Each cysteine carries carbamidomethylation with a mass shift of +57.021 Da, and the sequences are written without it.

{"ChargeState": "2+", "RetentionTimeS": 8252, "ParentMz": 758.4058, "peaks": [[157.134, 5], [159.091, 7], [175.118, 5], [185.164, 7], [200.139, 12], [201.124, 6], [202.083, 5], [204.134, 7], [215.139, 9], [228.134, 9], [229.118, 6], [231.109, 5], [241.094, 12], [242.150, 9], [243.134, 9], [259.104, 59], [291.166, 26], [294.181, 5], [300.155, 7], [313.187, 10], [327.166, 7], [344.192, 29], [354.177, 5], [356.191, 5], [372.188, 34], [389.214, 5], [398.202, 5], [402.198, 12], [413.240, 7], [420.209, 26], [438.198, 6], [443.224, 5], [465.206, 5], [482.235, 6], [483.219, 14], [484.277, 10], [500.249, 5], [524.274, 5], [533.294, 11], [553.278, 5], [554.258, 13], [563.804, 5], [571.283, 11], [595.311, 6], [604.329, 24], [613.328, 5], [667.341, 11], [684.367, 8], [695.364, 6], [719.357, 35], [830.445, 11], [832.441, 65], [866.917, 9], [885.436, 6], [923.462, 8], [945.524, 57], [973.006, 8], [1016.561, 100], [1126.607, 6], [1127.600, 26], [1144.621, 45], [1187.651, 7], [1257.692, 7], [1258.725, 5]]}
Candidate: GSNLQAIIDAIESGK (prob. 99%)
Chemical formula: C64H110N18O24; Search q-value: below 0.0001; Source protein: Phosphoribosylglycinamide formyltransferase (purN, O67023); Position in protein: 12-26; Order not shown by the fragments: G1-N3, G14-K15
Peaks accounted for: internal-NL-CO (200.139), internal-ID-CO (201.124), internal-SN (202.083), y2 (204.134), internal-IE-CO (215.139), internal-NL (228.134), internal-ID (229.118), a3 (231.109), b3-H2O (241.094), internal-LQ (242.150), internal-IE (243.134), b3 (259.104), y3 (291.166), internal-IDA (300.155), internal-LQA (313.187), a4 (344.192), b4-H2O (354.177), internal-NLQ (356.191), b4 (372.188), y4-H2O (402.198), internal-AIID (413.240), y4 (420.209), internal-SNLQ (443.224), b5-H2O (482.235), b5-NH3 (483.219), b5 (500.249), y5 (533.294), b6-H2O (553.278), b6-NH3 (554.258), y11-H2O(2+) (563.804), b6 (571.283), y6 (604.329), b7-NH3 (667.341), b7 (684.367), y7 (719.357), y8 (832.441), y9 (945.524), y10 (1016.561), y11-H2O (1126.607), y11-NH3 (1127.600), y11 (1144.621)

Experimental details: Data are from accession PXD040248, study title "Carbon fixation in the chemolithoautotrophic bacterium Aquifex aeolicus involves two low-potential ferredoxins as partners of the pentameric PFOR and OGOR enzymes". Organism(s): Aquifex aeolicus. The sample: strain: VF5; material: cells; medium: SME mineral medium with H2/CO2 and thiosulfate; time: late exponential phase; extract: soluble fraction. Digest: trypsin. MS instrument: Q Exactive | fragmentation: HCD.